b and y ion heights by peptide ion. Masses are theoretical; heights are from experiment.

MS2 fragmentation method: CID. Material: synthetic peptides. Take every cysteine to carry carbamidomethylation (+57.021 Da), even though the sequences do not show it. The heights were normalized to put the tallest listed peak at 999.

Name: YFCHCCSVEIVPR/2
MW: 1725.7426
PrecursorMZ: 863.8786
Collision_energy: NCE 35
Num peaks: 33
272.172 183 y2
311.139 27 b2
371.240 255 y3
400.237 1 y7^2
471.170 107 b3
480.253 2 y8^2
484.324 249 y4
508.165 2 b7^2
560.268 17 y9^2
608.229 108 b4
613.367 300 y5
622.220 18 b9^2
628.797 469 y10^2
678.762 12 b10^2
708.813 809 y11^2
712.435 116 y6
728.296 2 b11^2
768.259 170 b5
776.823 3 b12^2
782.347 192 y12^2
799.467 268 y7
928.290 86 b6
959.498 529 y8
1015.322 54 b7
1114.390 166 b8
1119.529 999 y9
1243.433 265 b9
1256.587 468 y10
1356.517 365 b10
1416.618 102 y11
1455.585 449 b11
1552.638 14 b12
1563.687 3 y12

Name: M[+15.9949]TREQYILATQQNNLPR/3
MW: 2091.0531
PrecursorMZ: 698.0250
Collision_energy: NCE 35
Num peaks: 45
249.090 8 b2
250.153 3 y4^2
267.621 2 b4^2
272.172 198 y2
307.174 1 y5^2
371.204 10 y6^2
385.256 61 y3
405.191 10 b3
413.182 15 b6^2
435.233 12 y7^2
469.724 34 b7^2
485.757 18 y8^2
499.299 33 y4
521.275 19 y9^2
526.266 62 b8^2
534.234 6 b4
561.784 69 b9^2
577.817 23 y10^2
612.308 69 b10^2
613.342 65 y5
634.359 113 y11^2
662.293 63 b5
676.337 249 b11^2
740.367 68 b12^2
741.400 73 y6
779.920 19 y13^2
797.388 44 b13^2
825.356 24 b6
844.442 7 y14^2
854.410 114 b14^2
869.459 35 y7
910.952 999 b15^2
922.492 39 y15^2
938.440 60 b7
959.478 25 b16^2
970.506 32 y8
973.016 25 y16^2
1041.544 13 y9
1051.524 39 b8
1122.561 23 b9
1154.628 9 y10
1223.609 5 b10
1267.712 2 y11
1351.667 4 b11
1479.726 1 b12

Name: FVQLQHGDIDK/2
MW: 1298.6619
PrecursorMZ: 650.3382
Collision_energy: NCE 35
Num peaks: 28
247.144 110 b2
262.140 102 y2
274.140 2 y5^2
342.669 10 y6^2
375.203 558 b3
375.224 558 y3
377.206 3 b6^2
405.716 10 b7^2
406.698 8 y7^2
463.230 20 b8^2
463.241 20 y8^2
488.287 105 b4
490.251 85 y4
527.270 335 y9^2
547.272 345 y5
576.804 220 y10^2
577.285 220 b10^2
616.345 85 b5
684.331 574 y6
753.404 183 b6
810.426 54 b7
812.390 236 y7
925.453 999 b8
925.474 999 y8
1038.537 209 b9
1053.532 316 y9
1152.601 18 y10
1153.564 322 b10

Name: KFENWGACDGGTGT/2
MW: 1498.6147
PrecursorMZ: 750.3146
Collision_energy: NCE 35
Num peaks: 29
276.171 47 b2
278.135 34 y3
335.156 13 y4
392.178 60 y5
405.213 218 b3
417.201 249 b7^2
497.216 6 b8^2
507.205 111 y6
519.256 194 b4
583.240 24 b10^2
611.751 88 b11^2
662.275 628 b12^2
667.235 544 y7
690.786 999 b13^2
705.336 756 b5
738.272 235 y8
762.357 132 b6
795.294 555 y9
833.394 674 b7
981.373 374 y10
993.425 380 b8
1095.416 355 y11
1108.452 317 b9
1165.473 143 b10
1222.495 265 b11
1224.459 85 y12
1323.542 139 b12
1371.527 29 y13
1380.564 22 b13

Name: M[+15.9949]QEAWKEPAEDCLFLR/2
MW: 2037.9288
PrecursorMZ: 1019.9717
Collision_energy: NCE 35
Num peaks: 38
288.203 1 y2
405.144 49 b3
435.271 16 y3
476.181 75 b4
508.729 2 b8^2
512.250 2 y8^2
544.247 4 b9^2
548.355 9 y4
560.776 5 y9^2
608.769 14 b10^2
662.260 61 b5
666.282 2 b11^2
689.345 10 y11^2
708.386 275 y5
746.298 14 b12^2
790.355 29 b6
817.903 41 y13^2
823.413 89 y6
876.374 23 b14^2
882.425 73 y14^2
919.398 226 b7
932.916 19 b15^2
946.454 43 y15^2
952.456 60 y7
1023.493 13 y8
1087.488 9 b9
1120.546 999 y9
1216.530 28 b10
1249.588 479 y10
1331.557 129 b11
1377.683 330 y11
1491.588 7 b12
1563.762 153 y12
1604.672 7 b13
1634.800 77 y13
1751.740 7 b14
1763.842 10 y14
1864.824 28 b15

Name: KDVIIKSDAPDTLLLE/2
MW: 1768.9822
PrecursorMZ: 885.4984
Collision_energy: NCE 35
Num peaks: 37
261.145 8 y2
343.198 22 b3
374.229 13 y3
450.263 2 b8^2
456.282 71 b4
487.313 10 y4
534.308 4 b10^2
569.366 271 b5
588.360 24 y5
591.822 6 b11^2
601.319 4 y11^2
642.346 36 b12^2
697.461 107 b6
698.888 163 b13^2
703.387 4 y6
714.403 5 y13^2
755.430 684 b14^2
784.493 34 b7
800.440 154 y7
811.972 999 b15^2
821.451 20 y15^2
871.477 90 y8
899.520 138 b8
970.557 297 b9
986.504 7 y9
1067.609 15 b10
1073.536 48 y10
1182.636 97 b11
1201.631 109 y11
1283.684 33 b12
1314.715 56 y12
1396.768 87 b13
1427.799 18 y13
1509.852 39 b14
1526.868 25 y14
1622.936 1 b15
1641.895 21 y15

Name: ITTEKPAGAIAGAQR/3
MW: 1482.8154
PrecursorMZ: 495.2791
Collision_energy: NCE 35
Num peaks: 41
152.092 4 y2^2
175.119 10 y1
215.139 119 b2
216.122 13 y4^2
251.640 100 y5^2
287.166 2 b5^2
303.178 26 y2
308.182 79 y6^2
316.187 6 b3
343.701 5 y7^2
371.211 2 b7^2
372.212 7 y8^2
374.215 111 y3
399.721 10 b8^2
407.730 3 y9^2
431.236 999 y4
435.240 99 b9^2
445.229 51 b4
456.257 7 y10^2
502.273 463 y5
520.304 23 y11^2
527.301 593 b11^2
555.811 83 b12^2
573.324 65 b5
584.825 42 y12^2
591.330 32 b13^2
615.357 42 y6
635.349 930 y13^2
655.359 24 b14^2
685.873 262 y14^2
686.394 124 y7
741.414 25 b7
743.416 5 y8
798.436 10 b8
814.453 3 y9
869.473 237 b9
911.506 6 y10
982.557 52 b10
1039.601 1 y11
1053.594 3 b11
1181.652 1 b13

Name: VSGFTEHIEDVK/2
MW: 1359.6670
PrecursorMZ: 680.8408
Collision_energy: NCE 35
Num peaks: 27
244.129 12 b3
246.181 368 y2
361.208 48 y3
370.701 2 y6^2
391.198 26 b4
435.222 4 y7^2
436.219 1 b8^2
485.746 31 y8^2
490.251 98 y4
492.245 18 b5
558.254 27 b10^2
559.280 82 y9^2
587.791 428 y10^2
603.335 120 y5
621.288 26 b6
631.307 418 y11^2
740.394 187 y6
758.347 76 b7
869.436 125 y7
871.431 114 b8
970.484 278 y8
1000.473 102 b9
1115.500 999 b10
1117.552 40 y9
1174.574 56 y10
1214.569 161 b11
1261.606 12 y11

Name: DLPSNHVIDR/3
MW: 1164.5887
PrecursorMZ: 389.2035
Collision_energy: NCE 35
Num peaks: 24
175.119 15 y1
202.119 47 y3^2
229.118 376 b2
251.653 3 y4^2
290.146 3 y2
320.182 4 y5^2
326.171 12 b3
332.656 4 b6^2
377.204 53 y6^2
382.190 3 b7^2
403.230 48 y3
413.203 2 b4
420.720 151 y7^2
438.732 2 b8^2
469.246 999 y8^2
496.246 1 b9^2
502.298 5 y4
525.788 2 y9^2
527.246 1 b5
639.357 1 y5
664.305 1 b6
753.400 1 y6
763.373 4 b7
840.432 1 y7

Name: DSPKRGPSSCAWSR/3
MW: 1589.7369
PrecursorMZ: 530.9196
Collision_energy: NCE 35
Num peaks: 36
175.119 36 y1
203.066 12 b2
224.619 2 y3^2
260.137 3 y4^2
262.151 13 y2
300.119 3 b3
321.172 2 b6^2
340.153 9 y5^2
383.669 16 y6^2
413.214 6 b8^2
427.185 7 y7^2
428.214 3 b4
448.230 67 y3
456.730 13 b9^2
475.711 16 y8^2
504.222 43 y9^2
519.267 999 y4
536.746 2 b10^2
572.264 6 b11^2
582.272 43 y10^2
584.315 10 b5
641.337 9 b6
646.320 81 y11^2
665.304 21 b12^2
679.298 44 y5
694.846 407 y12^2
708.820 27 b13^2
738.362 9 y13^2
738.389 9 b7
766.330 29 y6
825.421 2 b8
853.362 9 y7
912.453 1 b9
950.415 2 y8
1007.436 8 y9
1143.521 1 b11

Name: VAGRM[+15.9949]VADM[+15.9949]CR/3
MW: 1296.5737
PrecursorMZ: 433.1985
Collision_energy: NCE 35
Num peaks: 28
168.078 1 y2^2
171.113 83 b2
175.119 9 y1
192.621 1 b4^2
241.596 5 y3^2
266.139 9 b5^2
299.110 20 y4^2
315.673 43 b6^2
334.628 27 y5^2
335.150 27 y2
351.192 105 b7^2
384.162 22 y6^2
384.235 22 b4
408.705 58 b8^2
457.680 4 y7^2
482.185 61 y3
482.223 61 b9^2
531.271 22 b5
535.731 20 y8^2
562.238 12 b10^2
564.241 999 y9^2
597.212 180 y4
599.760 604 y10^2
630.339 18 b6
668.249 53 y5
701.376 10 b7
767.317 8 y6
816.403 1 b8